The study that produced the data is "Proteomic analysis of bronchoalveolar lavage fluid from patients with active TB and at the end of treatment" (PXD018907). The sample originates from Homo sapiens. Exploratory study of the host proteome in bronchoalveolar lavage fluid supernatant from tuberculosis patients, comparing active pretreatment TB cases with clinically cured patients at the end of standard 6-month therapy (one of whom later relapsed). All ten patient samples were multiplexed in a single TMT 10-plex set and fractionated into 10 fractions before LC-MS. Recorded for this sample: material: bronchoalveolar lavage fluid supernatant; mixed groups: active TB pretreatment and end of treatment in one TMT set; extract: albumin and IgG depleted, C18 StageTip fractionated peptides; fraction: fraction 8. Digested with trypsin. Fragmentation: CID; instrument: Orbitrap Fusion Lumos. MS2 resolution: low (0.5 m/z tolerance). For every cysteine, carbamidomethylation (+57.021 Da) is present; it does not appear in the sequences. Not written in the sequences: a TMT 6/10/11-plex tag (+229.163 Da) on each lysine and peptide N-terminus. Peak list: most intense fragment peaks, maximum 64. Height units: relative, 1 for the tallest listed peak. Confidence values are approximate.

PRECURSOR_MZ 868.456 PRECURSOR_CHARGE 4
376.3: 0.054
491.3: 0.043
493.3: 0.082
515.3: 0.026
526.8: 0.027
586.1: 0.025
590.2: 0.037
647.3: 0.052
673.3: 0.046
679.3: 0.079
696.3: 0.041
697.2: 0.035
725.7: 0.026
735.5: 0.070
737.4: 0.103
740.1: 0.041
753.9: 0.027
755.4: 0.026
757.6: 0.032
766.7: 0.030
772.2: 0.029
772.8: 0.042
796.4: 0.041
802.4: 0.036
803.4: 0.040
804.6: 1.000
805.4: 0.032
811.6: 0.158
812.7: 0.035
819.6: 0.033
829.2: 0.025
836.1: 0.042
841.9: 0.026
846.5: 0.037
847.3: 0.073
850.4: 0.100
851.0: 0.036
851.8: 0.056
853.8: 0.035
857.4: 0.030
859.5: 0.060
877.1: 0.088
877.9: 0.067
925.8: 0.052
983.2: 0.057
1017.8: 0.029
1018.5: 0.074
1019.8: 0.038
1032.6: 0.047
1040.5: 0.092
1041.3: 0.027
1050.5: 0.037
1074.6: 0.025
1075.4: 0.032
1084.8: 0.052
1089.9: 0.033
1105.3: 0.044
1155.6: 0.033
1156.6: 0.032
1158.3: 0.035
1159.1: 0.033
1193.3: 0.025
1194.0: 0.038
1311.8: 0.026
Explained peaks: 376.3 is y1 +K; 737.4 is y4 +H(+15.99)AH; 850.4 is y5 +L; 1040.5 is y17 2+; 515.3 is b3 +VAD; 493.3 is b8 2+; 1155.6 is b10 +VA; 877.1 is b15 2+; 1074.6 is b19 2+; 811.6 is b14 2+ or y13 2+
Assignment: VADALTNAVAHVDDMPNALSALSDLH(+15.99)AHK
Estimated probability: 35%
Could also be: VADALTNAVAHVDDMPNALSALSDLHAH(+15.99)K, 35%; something unlisted, 30%
These differ only in where the modification sits.